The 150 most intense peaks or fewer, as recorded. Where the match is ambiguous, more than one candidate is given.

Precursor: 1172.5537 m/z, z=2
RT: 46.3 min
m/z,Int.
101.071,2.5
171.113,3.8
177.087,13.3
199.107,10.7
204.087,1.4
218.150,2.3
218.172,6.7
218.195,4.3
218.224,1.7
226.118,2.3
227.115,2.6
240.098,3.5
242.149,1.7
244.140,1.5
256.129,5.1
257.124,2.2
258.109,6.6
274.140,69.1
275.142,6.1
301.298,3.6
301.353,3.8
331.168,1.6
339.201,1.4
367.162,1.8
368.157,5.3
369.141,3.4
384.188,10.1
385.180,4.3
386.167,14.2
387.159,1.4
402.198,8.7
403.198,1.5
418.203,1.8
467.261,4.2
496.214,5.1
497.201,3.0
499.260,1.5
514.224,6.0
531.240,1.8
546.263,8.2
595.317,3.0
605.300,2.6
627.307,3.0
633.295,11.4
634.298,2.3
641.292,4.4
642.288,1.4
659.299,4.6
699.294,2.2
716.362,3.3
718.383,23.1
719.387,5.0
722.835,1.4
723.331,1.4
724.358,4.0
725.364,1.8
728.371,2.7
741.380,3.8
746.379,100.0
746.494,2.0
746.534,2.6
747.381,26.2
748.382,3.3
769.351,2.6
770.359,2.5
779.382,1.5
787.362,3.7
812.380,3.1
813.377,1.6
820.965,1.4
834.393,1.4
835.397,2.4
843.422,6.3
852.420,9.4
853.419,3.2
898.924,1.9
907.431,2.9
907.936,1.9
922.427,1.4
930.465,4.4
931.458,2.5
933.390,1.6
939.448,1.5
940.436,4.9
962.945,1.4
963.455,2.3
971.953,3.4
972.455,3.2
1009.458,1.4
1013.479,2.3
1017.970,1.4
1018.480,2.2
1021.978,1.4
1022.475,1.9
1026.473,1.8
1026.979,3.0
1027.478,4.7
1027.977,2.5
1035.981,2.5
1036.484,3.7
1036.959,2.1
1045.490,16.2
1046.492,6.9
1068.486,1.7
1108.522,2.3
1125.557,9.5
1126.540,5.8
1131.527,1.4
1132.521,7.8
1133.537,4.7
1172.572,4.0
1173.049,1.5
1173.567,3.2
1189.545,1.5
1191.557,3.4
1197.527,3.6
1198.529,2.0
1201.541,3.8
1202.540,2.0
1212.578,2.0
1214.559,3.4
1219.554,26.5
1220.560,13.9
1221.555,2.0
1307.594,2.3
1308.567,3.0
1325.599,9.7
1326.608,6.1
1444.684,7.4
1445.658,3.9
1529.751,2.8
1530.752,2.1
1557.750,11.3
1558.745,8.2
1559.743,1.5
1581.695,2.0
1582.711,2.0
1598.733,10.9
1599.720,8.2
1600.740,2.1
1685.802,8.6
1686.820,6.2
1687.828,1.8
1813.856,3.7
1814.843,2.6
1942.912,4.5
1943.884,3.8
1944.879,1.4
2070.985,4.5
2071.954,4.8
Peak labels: 177.087 (y_2), 274.140 (y_3), 402.198 (y_4), 531.240 (y_5), 659.299 (y_6), 787.362 (y_7), 1125.557 (y_10), 1212.578 (y_11), 1598.733 (y_15), 244.140 (b_2), 331.168 (b_3), 418.203 (b_4), 546.263 (b_5), 633.295 (b_6), 746.379 (b_7), 843.422 (b_8), 930.465 (b_9), 1045.490 (b_10), 1132.521 (b_11), 1219.554 (b_12), 1444.684 (b_14), 722.835 (b_14++), 1557.750 (b_15), 779.382 (b_15++), 1685.802 (b_16), 1813.856 (b_17), 907.431 (b_17++), 1942.912 (b_18), 971.953 (b_18++), 2070.985 (b_19), 1035.981 (b_19++), 256.129 (y_3-H2O), 384.188 (y_4-H2O), 514.224 (y_5-NH3), 641.292 (y_6-H2O), 769.351 (y_7-H2O), 1108.522 (y_10-NH3), 1581.695 (y_15-NH3), 227.115 (b_2-NH3), 728.371 (b_7-H2O), 1027.478 (b_10-H2O), 1201.541 (b_12-H2O), 834.393 (b_16-H2O++), 898.924 (b_17-NH3++), 962.945 (b_18-H2O++), 963.455 (b_18-NH3++), 1026.979 (b_19-H2O++), 1126.540 (b_21-NH3++), 605.300 (a_6), 718.383 (a_7), 1191.557 (a_12), 1529.751 (a_15), 171.113 (int PT-CO), 199.107 (int PT), 226.118 (int PQ), 240.098 (int QE-H2O), 242.149 (int QL), 257.124 (int QQ), 258.109 (int QE), 339.201 (int PQL), 368.157 (int QQE-H2O), 386.167 (int QQE), 467.261 (int PQLQ), 595.317 (int PQLQQ), 724.358 (int PQLQQE), 101.071 (immonium Q), 275.142 (y_3 iso1), 403.198 (y_4 iso1), 634.298 (b_6 iso1), 719.387 (a_7 iso1), 723.331 (b_14++ iso1), 725.364 (int PQLQQE iso1), 747.381 (b_7 iso1), 748.382 (b_7 iso2), 770.359 (y_7-H2O iso1), 907.936 (b_17++ iso1), 972.455 (b_18++ iso1), 1036.484 (b_19++ iso1), 1046.492 (b_10 iso1), 1202.540 (b_12-H2O iso1), 1220.560 (b_12 iso1), 1221.555 (b_12 iso2), 1530.752 (a_15 iso1), 1558.745 (b_15 iso1), 1559.743 (b_15 iso2), 1582.711 (y_15-NH3 iso1), 1686.820 (b_16 iso1), 1687.828 (b_16 iso2)
Peptide call: SRSSQSLPSDSSPQLQQEQPTG (99%)
Calculated monoisotopic mass: 2343.0939 Da
Precursor error: -0.4 ppm
Share of listed intensity explained: 77%
From protein: Synaptojanin-1 (Synj1, Q8CHC4)
Species: Mus musculus
Order taken from the database: S1-R2, P13-Q14, T21-G22

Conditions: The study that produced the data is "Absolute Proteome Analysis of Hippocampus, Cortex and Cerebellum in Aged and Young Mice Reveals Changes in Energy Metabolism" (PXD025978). The sample was obtained from Mus musculus. Sample details: strain: C57BL/10J; extract: SDS lysate, MED FASP LysC and trypsin digest. Proteins were digested with trypsin. Data were collected with HCD fragmentation on Q Exactive HF.